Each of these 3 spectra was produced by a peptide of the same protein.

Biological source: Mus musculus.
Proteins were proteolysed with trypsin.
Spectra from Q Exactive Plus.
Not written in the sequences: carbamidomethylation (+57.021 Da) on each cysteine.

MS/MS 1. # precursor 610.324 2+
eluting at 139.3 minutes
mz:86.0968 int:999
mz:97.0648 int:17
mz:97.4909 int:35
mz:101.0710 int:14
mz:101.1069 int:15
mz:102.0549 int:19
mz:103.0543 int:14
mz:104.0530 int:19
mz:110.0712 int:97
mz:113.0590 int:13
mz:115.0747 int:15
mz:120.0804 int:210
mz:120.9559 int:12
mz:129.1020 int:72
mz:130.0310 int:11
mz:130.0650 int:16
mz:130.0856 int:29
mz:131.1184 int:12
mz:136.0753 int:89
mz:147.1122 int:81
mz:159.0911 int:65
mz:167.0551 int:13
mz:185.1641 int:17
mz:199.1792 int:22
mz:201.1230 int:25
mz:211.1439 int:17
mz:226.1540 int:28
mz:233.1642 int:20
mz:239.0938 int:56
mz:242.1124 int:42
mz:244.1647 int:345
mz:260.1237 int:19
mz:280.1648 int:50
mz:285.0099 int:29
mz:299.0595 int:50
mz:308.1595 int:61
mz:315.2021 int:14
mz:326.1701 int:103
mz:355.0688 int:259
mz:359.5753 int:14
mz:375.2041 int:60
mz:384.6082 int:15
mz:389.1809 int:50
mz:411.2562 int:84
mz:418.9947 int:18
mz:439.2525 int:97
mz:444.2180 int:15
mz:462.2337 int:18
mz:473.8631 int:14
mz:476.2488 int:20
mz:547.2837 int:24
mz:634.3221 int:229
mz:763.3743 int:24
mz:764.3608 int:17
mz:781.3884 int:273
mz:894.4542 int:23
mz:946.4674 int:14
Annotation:
86.0968	imm L/I
101.0710	imm Q
101.1069	imm K
104.0530	imm M
120.0804	imm F
129.1020	y1-H2O
130.0856	y1-NH3
147.1122	y1
226.1540	y2-H2O
242.1124	int. SAT-H2O
244.1647	y2
260.1237	int. SAT
308.1595	b3-H2O
326.1701	b3
375.2041	y3
411.2562	a4
439.2525	b4
476.2488	y4
547.2837	y5
634.3221	y6
763.3743	y7-H2O
764.3608	y7-NH3
781.3884	y7
Peptide call: [Gln->pyro-Glu]-QTLLFSATMPK (prob. 0.99)

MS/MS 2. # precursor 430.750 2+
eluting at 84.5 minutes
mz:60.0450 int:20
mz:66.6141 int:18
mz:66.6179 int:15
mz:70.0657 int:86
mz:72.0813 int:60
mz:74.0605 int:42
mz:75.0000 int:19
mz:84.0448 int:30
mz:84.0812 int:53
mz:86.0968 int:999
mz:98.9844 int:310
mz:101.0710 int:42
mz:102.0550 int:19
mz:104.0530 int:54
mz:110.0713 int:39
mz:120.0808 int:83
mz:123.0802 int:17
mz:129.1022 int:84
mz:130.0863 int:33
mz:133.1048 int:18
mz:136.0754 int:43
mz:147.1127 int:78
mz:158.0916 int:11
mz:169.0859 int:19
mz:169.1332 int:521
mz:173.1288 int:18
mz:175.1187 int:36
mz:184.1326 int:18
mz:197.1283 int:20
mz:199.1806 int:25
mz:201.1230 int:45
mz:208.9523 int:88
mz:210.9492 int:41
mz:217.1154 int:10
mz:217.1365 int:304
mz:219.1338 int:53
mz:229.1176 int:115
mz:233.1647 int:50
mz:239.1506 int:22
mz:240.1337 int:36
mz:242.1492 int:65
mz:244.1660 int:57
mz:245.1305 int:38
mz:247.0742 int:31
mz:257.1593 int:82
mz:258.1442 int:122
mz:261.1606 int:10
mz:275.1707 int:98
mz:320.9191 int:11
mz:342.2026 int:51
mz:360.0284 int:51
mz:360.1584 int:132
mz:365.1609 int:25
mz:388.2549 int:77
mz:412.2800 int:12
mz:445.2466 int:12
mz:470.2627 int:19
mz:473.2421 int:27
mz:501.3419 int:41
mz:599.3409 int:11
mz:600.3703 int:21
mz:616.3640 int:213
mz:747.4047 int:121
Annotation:
84.0448	imm Q-NH3
84.0812	imm K-NH3
86.0968	imm L/I
101.0710	imm Q
104.0530	imm M
129.1022	y1-H2O
130.0863	y1-NH3
147.1127	y1
201.1230	int. DL-CO
217.1365	a2
229.1176	int. DL
242.1492	int. LQ
245.1305	b2
247.0742	int. MD
257.1593	y2-H2O
258.1442	y2-NH3
275.1707	y2
342.2026	int. DLL
360.1584	b3
388.2549	y3
445.2466	a4
470.2627	int. DLLQ
473.2421	b4
501.3419	y4
599.3409	y5-NH3
616.3640	y5
747.4047	y6
Peptide call: LMDLLQK (prob. 0.99)

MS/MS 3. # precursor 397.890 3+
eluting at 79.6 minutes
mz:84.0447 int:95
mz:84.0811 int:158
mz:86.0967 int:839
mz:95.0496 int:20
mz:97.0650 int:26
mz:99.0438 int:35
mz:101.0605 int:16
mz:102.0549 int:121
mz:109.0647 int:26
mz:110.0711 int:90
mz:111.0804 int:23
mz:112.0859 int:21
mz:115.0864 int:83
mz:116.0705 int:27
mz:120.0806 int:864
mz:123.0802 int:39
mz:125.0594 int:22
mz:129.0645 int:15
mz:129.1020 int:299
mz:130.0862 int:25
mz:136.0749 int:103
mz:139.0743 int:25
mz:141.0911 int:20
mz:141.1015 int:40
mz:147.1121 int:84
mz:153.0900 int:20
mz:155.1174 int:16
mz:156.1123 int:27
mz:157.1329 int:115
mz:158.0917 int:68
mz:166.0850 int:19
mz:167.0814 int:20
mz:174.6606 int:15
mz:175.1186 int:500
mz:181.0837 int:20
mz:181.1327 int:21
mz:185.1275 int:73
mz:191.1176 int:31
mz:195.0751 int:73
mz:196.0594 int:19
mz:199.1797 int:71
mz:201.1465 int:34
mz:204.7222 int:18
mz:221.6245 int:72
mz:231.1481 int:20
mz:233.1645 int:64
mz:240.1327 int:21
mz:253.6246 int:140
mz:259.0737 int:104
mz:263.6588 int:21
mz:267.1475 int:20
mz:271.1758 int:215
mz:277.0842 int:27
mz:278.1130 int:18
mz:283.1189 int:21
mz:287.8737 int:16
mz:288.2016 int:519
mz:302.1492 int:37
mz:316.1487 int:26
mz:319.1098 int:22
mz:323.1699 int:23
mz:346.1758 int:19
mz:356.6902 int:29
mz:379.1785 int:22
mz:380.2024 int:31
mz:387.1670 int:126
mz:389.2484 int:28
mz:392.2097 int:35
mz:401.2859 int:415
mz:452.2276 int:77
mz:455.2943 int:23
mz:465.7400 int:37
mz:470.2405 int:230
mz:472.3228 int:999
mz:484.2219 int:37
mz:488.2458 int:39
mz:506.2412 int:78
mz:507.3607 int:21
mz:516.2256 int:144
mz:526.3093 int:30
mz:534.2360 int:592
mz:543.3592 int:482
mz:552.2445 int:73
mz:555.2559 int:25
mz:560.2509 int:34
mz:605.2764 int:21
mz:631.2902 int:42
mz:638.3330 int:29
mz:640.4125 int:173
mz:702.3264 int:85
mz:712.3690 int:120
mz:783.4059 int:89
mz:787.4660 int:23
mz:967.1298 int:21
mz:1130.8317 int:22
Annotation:
84.0447	imm E-H2O
84.0811	imm K-NH3
86.0967	imm L/I
102.0549	a1
112.0859	imm R-NH3
120.0806	imm F
157.1329	int. AI-CO
158.0917	y1-NH3
175.1186	y1
185.1275	int. AI
201.1465	y3^2
240.1327	int. PAA
259.0737	b2-H2O
271.1758	y2-NH3
277.0842	b2
288.2016	y2
316.1487	b5-H2O^2
387.1670	b3-H2O
392.2097	precursor-NH3^3
401.2859	y3
455.2943	y4-NH3
472.3228	y4
488.2458	b4-CH4SO
534.2360	b4-H2O
543.3592	y5
552.2445	b4
631.2902	b5-H2O
640.4125	y6
702.3264	b6-H2O
Peptide call: EM[Oxidation]KFPAAILR (prob. 0.99)

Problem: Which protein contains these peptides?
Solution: Probable ATP-dependent RNA helicase DDX41 (Ddx41, Q91VN6).

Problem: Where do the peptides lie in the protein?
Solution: EMKFPAAILR (185-194), LMDLLQK (324-330), QTLLFSATMPK (370-380).

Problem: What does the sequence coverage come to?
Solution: 28 of 622 residues; coverage 5%.